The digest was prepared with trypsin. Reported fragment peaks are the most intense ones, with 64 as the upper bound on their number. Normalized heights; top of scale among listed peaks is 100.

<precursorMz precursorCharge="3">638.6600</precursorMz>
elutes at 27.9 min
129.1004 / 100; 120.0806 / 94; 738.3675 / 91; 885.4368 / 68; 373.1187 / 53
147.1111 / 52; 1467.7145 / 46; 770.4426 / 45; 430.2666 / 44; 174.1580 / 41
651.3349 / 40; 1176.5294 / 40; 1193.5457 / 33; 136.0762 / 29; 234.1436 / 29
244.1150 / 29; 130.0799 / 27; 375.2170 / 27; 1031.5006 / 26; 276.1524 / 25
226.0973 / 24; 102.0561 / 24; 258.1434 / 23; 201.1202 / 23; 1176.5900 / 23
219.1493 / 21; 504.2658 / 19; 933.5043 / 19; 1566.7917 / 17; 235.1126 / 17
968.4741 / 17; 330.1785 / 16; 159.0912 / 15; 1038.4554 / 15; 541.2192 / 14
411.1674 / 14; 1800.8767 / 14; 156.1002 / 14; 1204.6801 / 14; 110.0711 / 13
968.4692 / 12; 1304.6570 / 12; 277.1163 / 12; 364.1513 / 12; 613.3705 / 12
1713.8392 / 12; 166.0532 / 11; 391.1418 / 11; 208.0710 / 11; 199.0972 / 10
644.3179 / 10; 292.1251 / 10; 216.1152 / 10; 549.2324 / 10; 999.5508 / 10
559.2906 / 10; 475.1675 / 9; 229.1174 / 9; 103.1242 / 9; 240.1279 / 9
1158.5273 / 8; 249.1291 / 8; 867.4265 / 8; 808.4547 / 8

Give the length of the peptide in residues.
16 residues in total.

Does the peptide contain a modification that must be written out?
No, nothing to report.

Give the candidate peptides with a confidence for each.
LSFVYQNEYPKDPVSK (99%)

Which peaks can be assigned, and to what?
imm. E (102.06); imm. F (120.08); imm. Y (136.08); y1 (147.11); b2 (201.12); y2 (234.14); b3-H2O (330.18); y4 (430.27); y11-NH3++ (644.32); b6 (738.37); y7 (770.44); y8 (933.50); y10 (1176.59); y11 (1304.66); y12 (1467.71); y13 (1566.79); y14 (1713.84); y15 (1800.88)

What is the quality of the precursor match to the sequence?
Theoretical m/z 638.6596; mass error +0.6 ppm.

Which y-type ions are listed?
y1, y2, y4, y7, y8, y10, y11, y12, y13, y14 and y15.